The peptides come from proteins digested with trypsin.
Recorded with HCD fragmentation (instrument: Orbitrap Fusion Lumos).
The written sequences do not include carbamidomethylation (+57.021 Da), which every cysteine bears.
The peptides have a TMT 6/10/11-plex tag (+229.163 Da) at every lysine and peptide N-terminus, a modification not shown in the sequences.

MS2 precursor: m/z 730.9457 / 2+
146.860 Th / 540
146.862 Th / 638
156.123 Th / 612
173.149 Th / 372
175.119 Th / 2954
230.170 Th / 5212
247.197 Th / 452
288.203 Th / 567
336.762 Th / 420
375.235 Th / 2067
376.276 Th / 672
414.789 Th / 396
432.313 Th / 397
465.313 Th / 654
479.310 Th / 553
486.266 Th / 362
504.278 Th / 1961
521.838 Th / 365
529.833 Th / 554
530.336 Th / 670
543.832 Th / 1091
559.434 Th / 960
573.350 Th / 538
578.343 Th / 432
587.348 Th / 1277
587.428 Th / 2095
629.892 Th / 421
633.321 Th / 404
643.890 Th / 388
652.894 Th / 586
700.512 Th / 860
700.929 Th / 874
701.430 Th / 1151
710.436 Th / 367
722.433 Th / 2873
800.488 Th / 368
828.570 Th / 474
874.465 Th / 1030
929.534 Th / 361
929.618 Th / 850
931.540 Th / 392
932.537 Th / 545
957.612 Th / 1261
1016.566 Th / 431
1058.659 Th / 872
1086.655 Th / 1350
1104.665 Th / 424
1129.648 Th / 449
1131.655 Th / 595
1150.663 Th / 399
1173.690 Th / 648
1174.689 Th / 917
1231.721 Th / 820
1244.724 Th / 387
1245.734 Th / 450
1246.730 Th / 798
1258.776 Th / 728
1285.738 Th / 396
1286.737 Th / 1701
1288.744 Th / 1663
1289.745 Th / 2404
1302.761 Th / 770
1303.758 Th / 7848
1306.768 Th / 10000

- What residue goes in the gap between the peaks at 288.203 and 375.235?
  Spacing 87.032 -> serine (S), residue mass 87.032.

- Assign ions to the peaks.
  y1 (175.119), cleaved tag (230.170), y2 (288.203), y3 (375.235), b4(2+) (479.310), y4-H2O (486.266), y4 (504.278), b5(2+) (543.832), a1 (559.434), b6-H2O(2+) (578.343), b6(2+) (587.348), b1 (587.428), y5 (633.321), b7(2+) (643.890), b2 (700.512), parent-NH3(2+) (722.433), b3 (828.570), y7 (874.465), a4 (929.618), b4 (957.612), a5 (1058.659), b5 (1086.655), b6 (1173.690), b6+i (1174.689)

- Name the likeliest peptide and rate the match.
  KIQEESLR
Match probability: 99%
Other contenders: none

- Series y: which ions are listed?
  y1, y2, y3, y4, y5 and y7.

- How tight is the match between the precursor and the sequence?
  Theoretical m/z = 730.9455, thus error = +0.3 ppm.